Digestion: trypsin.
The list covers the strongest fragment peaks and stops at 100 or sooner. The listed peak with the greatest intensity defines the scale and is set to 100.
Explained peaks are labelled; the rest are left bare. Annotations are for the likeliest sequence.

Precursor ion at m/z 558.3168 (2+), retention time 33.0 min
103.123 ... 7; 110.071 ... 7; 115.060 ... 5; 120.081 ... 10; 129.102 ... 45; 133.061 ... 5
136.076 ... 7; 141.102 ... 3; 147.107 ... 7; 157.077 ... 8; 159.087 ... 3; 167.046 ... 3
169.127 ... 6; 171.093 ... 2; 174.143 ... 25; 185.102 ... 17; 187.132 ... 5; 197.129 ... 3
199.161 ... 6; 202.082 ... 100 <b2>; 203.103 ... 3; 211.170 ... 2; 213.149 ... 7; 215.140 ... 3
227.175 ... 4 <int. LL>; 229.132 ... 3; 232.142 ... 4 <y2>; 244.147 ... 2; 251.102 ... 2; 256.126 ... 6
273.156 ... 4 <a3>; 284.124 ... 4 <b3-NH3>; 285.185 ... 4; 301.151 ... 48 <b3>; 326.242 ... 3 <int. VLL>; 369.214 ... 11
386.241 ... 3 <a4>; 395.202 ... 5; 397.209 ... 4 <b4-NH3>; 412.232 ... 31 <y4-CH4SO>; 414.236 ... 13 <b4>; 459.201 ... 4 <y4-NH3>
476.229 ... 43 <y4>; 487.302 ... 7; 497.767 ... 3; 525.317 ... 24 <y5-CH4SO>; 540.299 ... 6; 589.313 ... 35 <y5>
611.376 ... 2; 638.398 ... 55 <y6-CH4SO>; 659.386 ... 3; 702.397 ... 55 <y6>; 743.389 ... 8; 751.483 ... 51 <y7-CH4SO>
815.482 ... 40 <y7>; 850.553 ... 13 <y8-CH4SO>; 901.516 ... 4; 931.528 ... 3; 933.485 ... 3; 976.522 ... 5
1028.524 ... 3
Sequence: SNVLLLPM[+15.9949]GR
Confidence: moderate
Alternative assignments: SNVLLLP[+15.9949]MGR (very low)
Neutral mass: 1114.619 Da